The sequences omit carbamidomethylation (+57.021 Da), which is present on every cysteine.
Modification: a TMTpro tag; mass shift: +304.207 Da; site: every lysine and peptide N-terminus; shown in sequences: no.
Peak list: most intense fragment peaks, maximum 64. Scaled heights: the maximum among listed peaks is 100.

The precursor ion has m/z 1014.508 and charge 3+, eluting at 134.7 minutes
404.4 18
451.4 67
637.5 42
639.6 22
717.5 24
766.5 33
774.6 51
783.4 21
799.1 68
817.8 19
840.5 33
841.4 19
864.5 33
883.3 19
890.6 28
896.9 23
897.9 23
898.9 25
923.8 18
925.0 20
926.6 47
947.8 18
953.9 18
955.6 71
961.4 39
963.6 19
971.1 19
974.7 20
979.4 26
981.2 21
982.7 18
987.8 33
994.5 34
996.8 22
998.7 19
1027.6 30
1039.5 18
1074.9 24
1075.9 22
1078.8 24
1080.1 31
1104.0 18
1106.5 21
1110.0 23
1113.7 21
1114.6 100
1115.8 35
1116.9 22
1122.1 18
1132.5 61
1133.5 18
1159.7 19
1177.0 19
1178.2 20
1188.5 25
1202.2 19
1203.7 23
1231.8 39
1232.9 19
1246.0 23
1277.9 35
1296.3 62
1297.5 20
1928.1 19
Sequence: VLQEPTCVSDYMSISTCEWK
Probability correct: 99%
Elemental formula: C120[13C]14H211N27[15N]4O42S3
Calculated mass: 3040.4841 Da
Explained intensity: 37%
Backbone bonds with an ion: 12 of 19
Species: Homo sapiens
Neutral mass: 3040.502 Da
Order not fixed by the main ion series: L2-E4, P5-V8, S9-D10, S13-I14
Annotation:
404.4 18 b_1
451.4 67 y_1
637.5 42 y_2
639.6 22 ?
717.5 24 b_10²⁺
766.5 33 y_3
774.6 51 b_4
783.4 21 ?
799.1 68 b_11²⁺
817.8 19 ?
840.5 33 ?
841.4 19 ?
864.5 33 b_12²⁺
883.3 19 ?
890.6 28 ?
896.9 23 ?
897.9 23 ?
898.9 25 ?
923.8 18 ?
925.0 20 ?
926.6 47 y_4
947.8 18 ?
953.9 18 ?
955.6 71 ?
961.4 39 ?
963.6 19 ?
971.1 19 ?
974.7 20 ?
979.4 26 ?
981.2 21 ?
982.7 18 ?
987.8 33 ?
994.5 34 ?
996.8 22 ?
998.7 19 ?
1027.6 30 y_5
1039.5 18 ?
1074.9 24 ?
1075.9 22 ?
1078.8 24 ?
1080.1 31 ?
1104.0 18 ?
1106.5 21 ?
1110.0 23 ?
1113.7 21 ?
1114.6 100 y_6
1115.8 35 y_6 isotope
1116.9 22 ?
1122.1 18 ?
1132.5 61 ?
1133.5 18 ?
1159.7 19 ?
1177.0 19 ?
1178.2 20 ?
1188.5 25 ?
1202.2 19 ?
1203.7 23 ?
1231.8 39 b_8
1232.9 19 b_8 isotope
1246.0 23 ?
1277.9 35 ?
1296.3 62 b_19²⁺
1297.5 20 ?
1928.1 19 b_14

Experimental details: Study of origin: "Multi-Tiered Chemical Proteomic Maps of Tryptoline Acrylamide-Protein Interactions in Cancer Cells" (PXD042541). Sample: Homo sapiens. Experimental condition: strain: Ramos; material: cells. The digest was prepared with trypsin. The fragments were produced by CID. Expect fragment mass errors of up to 0.5 m/z.